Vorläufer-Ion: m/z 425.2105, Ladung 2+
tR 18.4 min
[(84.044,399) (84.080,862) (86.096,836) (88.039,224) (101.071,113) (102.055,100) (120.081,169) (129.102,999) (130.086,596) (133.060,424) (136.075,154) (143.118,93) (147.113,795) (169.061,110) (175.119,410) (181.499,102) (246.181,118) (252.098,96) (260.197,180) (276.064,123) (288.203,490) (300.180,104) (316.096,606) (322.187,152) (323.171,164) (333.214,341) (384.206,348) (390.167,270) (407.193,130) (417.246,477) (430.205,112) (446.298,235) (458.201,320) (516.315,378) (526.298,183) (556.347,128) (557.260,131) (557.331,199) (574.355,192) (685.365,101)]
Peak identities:
147.113  y1 +K
246.181  y2 +V
333.214  y3 +S
446.298  y4 +L
574.355  y5 +Q
276.064  b2 +DC(+57.02)
129.102  y1-H2O
130.086  y1-NH3
556.347  y5-H2O
557.331  y5-NH3
88.039  a1
84.044  imm(Q-NH3)
84.080  imm(K-NH3)
86.096  imm(L/I)
101.071  imm(Q)
Suggested sequence: DC(+57.02)QLSVK
Match probability: 99%
Backbone bonds with an ion: 5 of 6
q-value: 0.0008
Organism: Pisum sativum
Measured neutral mass: 848.406 Da
Stretches of unproven order: D1-C2

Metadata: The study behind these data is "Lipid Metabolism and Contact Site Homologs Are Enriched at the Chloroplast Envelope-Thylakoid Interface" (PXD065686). The sample was sourced from Lathyrus oleraceus. Sample details: material: chloroplast membrane fraction; extract: sucrose gradient membrane fraction, in-gel tryptic digest. The peptides come from proteins digested with trypsin. Measurements were performed with Orbitrap Eclipse as the instrument.